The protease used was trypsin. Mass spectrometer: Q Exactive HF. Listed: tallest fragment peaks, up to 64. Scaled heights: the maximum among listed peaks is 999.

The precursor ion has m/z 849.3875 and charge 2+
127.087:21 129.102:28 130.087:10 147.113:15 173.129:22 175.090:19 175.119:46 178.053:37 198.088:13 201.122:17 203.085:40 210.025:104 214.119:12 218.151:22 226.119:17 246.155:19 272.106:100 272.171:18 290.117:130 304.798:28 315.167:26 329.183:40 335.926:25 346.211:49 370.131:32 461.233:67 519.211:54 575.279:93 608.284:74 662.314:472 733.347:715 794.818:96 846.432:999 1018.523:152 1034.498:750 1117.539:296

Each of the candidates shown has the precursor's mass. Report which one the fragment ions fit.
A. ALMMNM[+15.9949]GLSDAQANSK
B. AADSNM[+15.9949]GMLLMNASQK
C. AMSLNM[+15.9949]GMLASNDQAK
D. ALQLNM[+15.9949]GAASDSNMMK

Candidate C.

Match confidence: 99%
Ions assigned: 846.432 is y(8)+; 1034.498 is y(10)+; 733.347 is y(7)+; 662.314 is y(6)+; 1117.539 is y(11)-CH4SO+; 290.117 is b(3)+; 272.106 is b(3)-H2O+; 575.279 is y(5)+; 461.233 is y(4)+; 346.211 is y(3)+; 203.085 is b(2)+; 329.183 is y(3)-NH3+; 129.102 is y(1)-H2O+; 315.167 is SLN internal; 218.151 is y(2)+; 175.090 is a(2)+; 201.122 is y(2)-NH3+; 147.113 is y(1)+; 130.087 is y(1)-NH3+